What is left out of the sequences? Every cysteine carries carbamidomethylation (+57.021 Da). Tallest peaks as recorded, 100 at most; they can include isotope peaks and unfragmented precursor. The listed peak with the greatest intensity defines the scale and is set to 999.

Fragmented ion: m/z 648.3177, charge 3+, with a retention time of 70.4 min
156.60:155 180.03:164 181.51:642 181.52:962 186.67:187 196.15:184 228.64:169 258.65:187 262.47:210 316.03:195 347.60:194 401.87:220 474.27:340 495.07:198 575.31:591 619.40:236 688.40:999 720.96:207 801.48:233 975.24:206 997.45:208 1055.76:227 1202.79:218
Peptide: GFTEEDTTNFILTGELR - probable
Chemical formula: C85H131N21O31; Explained intensity: 30%; Bond coverage: 4 of 16; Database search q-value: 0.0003; Organism: Chlamydomonas reinhardtii
Identified fragments: 474.27 (y4); 575.31 (y5 +T); 688.40 (y6 +L); 801.48 (y7 +I)

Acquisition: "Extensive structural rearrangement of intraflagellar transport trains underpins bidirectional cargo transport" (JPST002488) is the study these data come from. Organism(s): Chlamydomonas reinhardtii. Sample details: strain: CC-4422 (dhc1b-3, mt+); genotype: dhc1b-3 temperature-sensitive dynein-2 heavy chain mutant; material: cilia; treatment: 34 °C for 10 hours, in situ DSSO cross-linking; medium: Tris-acetate-phosphate (TAP); extract: DSSO cross-linked peptides, size exclusion chromatography fraction; fraction: SEC C4. Enzyme: trypsin. Data acquired on Orbitrap Eclipse.